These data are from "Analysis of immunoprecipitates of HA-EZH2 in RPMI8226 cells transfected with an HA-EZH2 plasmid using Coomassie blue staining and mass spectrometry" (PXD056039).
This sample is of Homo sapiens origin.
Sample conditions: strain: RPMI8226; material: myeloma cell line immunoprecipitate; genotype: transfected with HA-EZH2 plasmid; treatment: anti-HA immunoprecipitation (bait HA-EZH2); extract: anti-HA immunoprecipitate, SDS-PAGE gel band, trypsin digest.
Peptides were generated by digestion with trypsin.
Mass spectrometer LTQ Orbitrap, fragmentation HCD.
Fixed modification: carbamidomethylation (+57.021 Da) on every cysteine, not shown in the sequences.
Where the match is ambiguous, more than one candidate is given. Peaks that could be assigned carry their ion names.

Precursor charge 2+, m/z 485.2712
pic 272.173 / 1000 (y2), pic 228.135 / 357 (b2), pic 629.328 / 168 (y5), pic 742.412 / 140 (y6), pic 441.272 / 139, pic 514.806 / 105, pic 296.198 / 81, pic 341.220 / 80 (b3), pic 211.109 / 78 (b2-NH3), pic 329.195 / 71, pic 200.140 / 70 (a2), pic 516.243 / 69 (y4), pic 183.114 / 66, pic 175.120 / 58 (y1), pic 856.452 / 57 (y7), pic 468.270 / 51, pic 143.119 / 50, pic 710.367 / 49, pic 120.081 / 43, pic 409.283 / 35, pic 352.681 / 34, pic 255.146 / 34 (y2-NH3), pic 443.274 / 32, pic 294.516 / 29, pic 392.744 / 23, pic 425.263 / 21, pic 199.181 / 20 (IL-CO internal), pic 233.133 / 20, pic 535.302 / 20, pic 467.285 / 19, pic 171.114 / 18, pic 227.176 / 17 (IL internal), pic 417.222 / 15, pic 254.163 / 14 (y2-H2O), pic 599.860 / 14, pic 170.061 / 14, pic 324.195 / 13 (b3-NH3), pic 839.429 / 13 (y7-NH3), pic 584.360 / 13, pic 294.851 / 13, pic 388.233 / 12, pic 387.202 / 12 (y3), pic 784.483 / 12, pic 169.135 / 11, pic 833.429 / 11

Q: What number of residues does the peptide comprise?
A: A total of 8 residues.

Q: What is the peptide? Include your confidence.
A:
1. LNILEDPR [secure]

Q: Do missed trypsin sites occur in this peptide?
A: Missed cleavages: none.

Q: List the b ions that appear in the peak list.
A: b2 and b3.